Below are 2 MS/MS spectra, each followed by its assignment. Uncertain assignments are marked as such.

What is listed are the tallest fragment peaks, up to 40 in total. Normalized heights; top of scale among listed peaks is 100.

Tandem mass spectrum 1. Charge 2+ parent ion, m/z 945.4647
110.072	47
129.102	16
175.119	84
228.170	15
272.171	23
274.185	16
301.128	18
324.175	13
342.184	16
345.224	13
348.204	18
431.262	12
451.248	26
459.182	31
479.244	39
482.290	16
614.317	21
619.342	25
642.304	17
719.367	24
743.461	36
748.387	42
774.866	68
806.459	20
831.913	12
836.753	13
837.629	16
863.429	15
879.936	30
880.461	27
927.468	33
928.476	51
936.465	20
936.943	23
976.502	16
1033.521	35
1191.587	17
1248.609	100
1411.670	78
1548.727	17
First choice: MPLHYGSQIDEHHAVR
Confidence in the match: weak
Runners-up: MPLHYGSQLDEHHAVR, weak
Fragment assignments for the first candidate: [(1248.609, "y11"), (175.119, "y1"), (1411.670, "y12"), (774.866, "y13^2"), (110.072, "imm(H)"), (748.387, "y6"), (479.244, "b4"), (879.936, "y15^2"), (451.248, "a4"), (619.342, "y5"), (936.943, "prec-NH3^2"), (301.128, "internal HY"), (348.204, "internal PLH"), (1548.727, "y13"), (642.304, "b5"), (1191.587, "y10"), (342.184, "b3"), (274.185, "y2"), (976.502, "y8"), (324.175, "b3-H2O"), (345.224, "y3")]

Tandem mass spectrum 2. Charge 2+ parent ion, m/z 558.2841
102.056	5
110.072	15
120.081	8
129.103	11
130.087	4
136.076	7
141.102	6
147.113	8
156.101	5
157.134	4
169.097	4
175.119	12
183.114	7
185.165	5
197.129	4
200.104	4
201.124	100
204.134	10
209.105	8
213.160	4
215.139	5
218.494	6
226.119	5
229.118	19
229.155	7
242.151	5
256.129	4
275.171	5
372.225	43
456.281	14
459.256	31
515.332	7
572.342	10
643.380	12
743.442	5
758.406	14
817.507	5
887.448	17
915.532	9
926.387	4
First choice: DIEDAISPAGK
Confidence in the match: moderate
Runners-up: DIEDALSPAGK, very weak
Fragment assignments for the first candidate: [(201.124, "a2"), (372.225, "y4"), (459.256, "y5"), (229.118, "b2"), (887.448, "y9"), (758.406, "y8"), (643.380, "y7"), (129.103, "y1-H2O"), (572.342, "y6"), (204.134, "y2"), (147.113, "y1"), (141.102, "internal PA-CO"), (102.056, "imm(E)"), (226.119, "internal PAG"), (275.171, "y3"), (130.087, "y1-NH3"), (169.097, "internal PA"), (256.129, "internal SPA")]

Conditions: Cleavage enzyme: trypsin. Acquisition was done on Q Exactive.